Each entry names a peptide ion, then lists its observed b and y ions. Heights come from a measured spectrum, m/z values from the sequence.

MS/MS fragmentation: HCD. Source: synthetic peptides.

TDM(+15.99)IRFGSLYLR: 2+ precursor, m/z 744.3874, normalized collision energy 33
[175.119, 100%](y1) [217.082, 18%](b2)
[288.203, 9%](y2) [364.117, 14%](b3)
[451.266, 7%](y3) [462.716, 2%](b8(2+))
[477.201, 1%](b4) [506.290, 8%](y8(2+))
[562.832, 23%](y9(2+)) [564.350, 6%](y4)
[633.302, 4%](b5) [636.350, 65%](y10(2+))
[651.382, 9%](y5) [693.864, 2%](y11(2+))
[708.404, 40%](y6) [855.472, 51%](y7)
[924.424, 4%](b8) [1037.508, 11%](b9)
[1200.572, 9%](b10) [1313.656, 5%](b11)

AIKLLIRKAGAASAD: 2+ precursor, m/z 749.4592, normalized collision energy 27
[134.045, 8%](y1) [185.128, 6%](b2)
[205.082, 9%](y2) [292.114, 7%](y3)
[313.223, 7%](b3) [363.151, 6%](y4)
[426.307, 23%](b4) [491.210, 11%](y6)
[539.392, 14%](b5) [562.247, 8%](y7)
[568.387, 27%](b11(2+)) [593.351, 9%](y12(2+))
[603.906, 51%](b12(2+)) [647.422, 54%](b13(2+))
[657.399, 77%](y13(2+)) [682.940, 100%](b14(2+))
[690.342, 10%](y8) [808.577, 8%](b7)
[846.443, 13%](y9) [936.672, 15%](b8)
[959.527, 21%](y10) [1007.709, 26%](b9)
[1072.611, 29%](y11) [1185.695, 30%](y12)
[1313.790, 8%](y13)

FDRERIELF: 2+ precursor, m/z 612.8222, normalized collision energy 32
[166.086, 17%](y1) [263.103, 3%](b2)
[279.170, 10%](y2) [352.677, 12%](b5(2+))
[409.219, 3%](b6(2+)) [419.204, 4%](b3)
[473.741, 44%](b7(2+)) [481.775, 80%](y7(2+))
[530.283, 14%](b8(2+)) [539.288, 100%](y8(2+))
[548.246, 4%](b4) [677.398, 8%](y5)
[704.347, 1%](b5) [806.441, 7%](y6)

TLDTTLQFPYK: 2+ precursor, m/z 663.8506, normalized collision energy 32
[147.113, 15%](y1) [215.139, 57%](b2)
[310.176, 10%](y2) [330.166, 22%](b3)
[407.229, 84%](y3) [431.214, 9%](b4)
[499.271, 1%](y8(2+)) [532.261, 1%](b5)
[554.297, 46%](y4) [645.345, 2%](b6)
[682.356, 17%](y5) [773.404, 1%](b7)
[795.440, 25%](y6) [896.488, 28%](y7)
[997.535, 30%](y8) [1112.562, 100%](y9)
[1225.646, 3%](y10)

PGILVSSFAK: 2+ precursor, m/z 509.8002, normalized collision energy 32
[147.113, 100%](y1) [155.081, 78%](b2)
[268.166, 63%](b3) [381.250, 18%](b4)
[452.250, 18%](y4) [539.282, 40%](y5)
[638.351, 45%](y6) [751.435, 46%](y7)
[864.519, 16%](y8) [921.540, 53%](y9)

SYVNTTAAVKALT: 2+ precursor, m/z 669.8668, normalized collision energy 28
[120.066, 12%](y1) [233.150, 10%](y2)
[251.103, 100%](b2) [304.187, 1%](y3)
[350.171, 28%](b3) [432.282, 42%](y4)
[438.263, 1%](y9(2+)) [464.214, 8%](b4)
[518.277, 4%](b10(2+)) [531.350, 14%](y5)
[553.796, 15%](b11(2+)) [565.262, 10%](b5)
[602.387, 18%](y6) [610.338, 2%](b12(2+))
[626.351, 1%](y12(2+)) [666.309, 3%](b6)
[673.424, 23%](y7) [737.346, 3%](b7)
[774.472, 24%](y8) [808.384, 5%](b8)
[875.520, 16%](y9) [907.452, 7%](b9)
[989.563, 33%](y10) [1035.547, 1%](b10)
[1088.631, 14%](y11) [1106.584, 25%](b11)
[1219.668, 5%](b12)

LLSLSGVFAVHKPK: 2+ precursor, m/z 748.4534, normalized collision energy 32
[147.113, 12%](y1) [227.175, 83%](b2)
[244.166, 88%](y2) [314.207, 72%](b3)
[372.261, 37%](y3) [413.750, 3%](y7(2+))
[427.292, 4%](b4) [491.795, 9%](y9(2+))
[509.319, 38%](y4) [514.324, 6%](b5)
[535.311, 34%](y10(2+)) [571.345, 4%](b6)
[591.853, 24%](y11(2+)) [608.388, 20%](y5)
[626.874, 5%](b12(2+)) [635.369, 90%](y12(2+))
[675.401, 2%](b13(2+)) [679.425, 30%](y6)
[691.911, 28%](y13(2+)) [817.482, 2%](b8)
[826.493, 93%](y7) [888.519, 3%](b9)
[925.562, 14%](y8) [982.583, 64%](y9)
[987.587, 3%](b10) [1069.615, 100%](y10)
[1124.646, 10%](b11) [1182.699, 20%](y11)
[1252.741, 29%](b12) [1269.731, 69%](y12)
[1382.815, 2%](y13)

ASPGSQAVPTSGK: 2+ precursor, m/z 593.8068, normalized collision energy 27
[147.113, 1%](y1) [159.076, 1%](b2)
[204.134, 1%](y2) [256.129, 1%](b3)
[291.166, 1%](y3) [313.151, 1%](b4)
[392.214, 1%](y4) [400.183, 1%](b5)
[437.735, 1%](y9(2+)) [466.246, 1%](y10(2+))
[489.267, 13%](y5) [514.772, 100%](y11(2+))
[528.241, 1%](b6) [558.288, 3%](y12(2+))
[588.335, 2%](y6) [599.278, 1%](b7)
[659.372, 4%](y7) [698.347, 2%](b8)
[787.431, 2%](y8) [874.463, 2%](y9)
[896.447, 1%](b10) [931.484, 3%](y10)
[983.479, 1%](b11) [1028.537, 3%](y11)

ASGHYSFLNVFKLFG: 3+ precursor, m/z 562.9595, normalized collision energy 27
[159.076, 2%](b2) [223.108, 18%](y2)
[306.181, 3%](y5(2+)) [336.192, 4%](y3)
[353.157, 9%](b4) [355.715, 8%](y6(2+))
[375.664, 5%](b7(2+)) [412.737, 2%](y7(2+))
[432.206, 10%](b8(2+)) [464.287, 26%](y4)
[469.279, 1%](y8(2+)) [489.227, 24%](b9(2+))
[516.220, 12%](b5) [538.762, 8%](b10(2+))
[603.252, 12%](b6) [611.355, 100%](y5)
[676.343, 2%](b12(2+)) [710.424, 26%](y6)
[732.885, 23%](b13(2+)) [750.321, 69%](b7)
[806.420, 6%](b14(2+)) [824.466, 33%](y7)
[863.405, 33%](b8) [937.551, 2%](y8)
[977.448, 38%](b9) [1076.516, 6%](b10)
[1223.584, 6%](b11)

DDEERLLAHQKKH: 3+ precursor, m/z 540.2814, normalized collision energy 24
[156.077, 59%](y1) [231.061, 2%](b2)
[270.666, 1%](y4(2+)) [284.172, 2%](y2)
[339.196, 8%](y5(2+)) [360.104, 1%](b3)
[374.714, 3%](y6(2+)) [412.267, 3%](y3)
[604.289, 3%](b10(2+)) [630.370, 3%](y10(2+))
[668.336, 16%](b11(2+)) [677.384, 3%](y5)
[694.891, 2%](y11(2+)) [732.384, 100%](b12(2+))
[748.421, 2%](y6) [758.332, 2%](b6)
[871.416, 3%](b7) [942.453, 7%](b8)
[1079.512, 2%](b9)

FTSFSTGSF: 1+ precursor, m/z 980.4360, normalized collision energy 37
[166.086, 81%](y1) [249.123, 100%](b2)
[253.118, 82%](y2) [336.155, 54%](b3)

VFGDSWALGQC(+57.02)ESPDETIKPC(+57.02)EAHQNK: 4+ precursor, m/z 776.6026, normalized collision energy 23
[147.113, 2%](y1) [247.144, 14%](b2)
[261.156, 2%](y2) [304.166, 3%](b3)
[389.214, 3%](y3) [419.193, 8%](b4)
[492.222, 5%](y8(2+)) [506.225, 4%](b5)
[526.273, 2%](y4) [556.267, 50%](y14(3+))
[556.269, 50%](y9(2+)) [585.277, 14%](y15(3+))
[597.310, 3%](y5) [612.811, 2%](y10(2+))
[663.335, 9%](y11(2+)) [681.635, 20%](y17(3+))
[692.304, 8%](b6) [724.321, 5%](y18(3+))
[726.353, 1%](y6) [727.856, 9%](y12(2+))
[743.328, 11%](y19(3+)) [763.341, 25%](b7)
[781.023, 16%](y20(3+)) [785.370, 11%](y13(2+))
[804.702, 10%](y21(3+)) [833.896, 100%](y14(2+))
[866.729, 4%](y22(3+)) [876.425, 22%](b8)
[877.412, 74%](y15(2+)) [886.384, 1%](y7)
[895.739, 3%](y23(3+)) [933.446, 12%](b9)
[941.934, 39%](y16(2+)) [948.418, 3%](b25(3+))
[953.089, 5%](y25(3+)) [983.436, 20%](y8)
[986.432, 1%](b26(3+)) [1002.112, 2%](y26(3+))
[1021.949, 48%](y17(2+)) [1061.505, 7%](b10)
[1085.978, 5%](y18(2+)) [1111.531, 6%](y9)
[1114.489, 26%](y19(2+)) [1171.031, 6%](y20(2+))
[1206.550, 3%](y21(2+)) [1221.536, 2%](b11)
[1325.663, 1%](y11) [1350.578, 2%](b12)
[1437.610, 1%](b13)

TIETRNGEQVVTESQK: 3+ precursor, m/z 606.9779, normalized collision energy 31
[147.113, 16%](y1) [215.139, 22%](b2)
[275.171, 4%](y2) [344.182, 1%](b3)
[362.203, 14%](y3) [451.222, 2%](b8(2+))
[491.246, 7%](y4) [515.252, 2%](b9(2+))
[592.294, 35%](y5) [687.852, 2%](y12(2+))
[691.362, 31%](y6) [738.376, 18%](y13(2+))
[772.395, 8%](b7) [790.430, 16%](y7)
[802.897, 100%](y14(2+)) [859.439, 5%](y15(2+))
[901.437, 19%](b8) [1029.496, 14%](b9)
[1128.564, 2%](b10)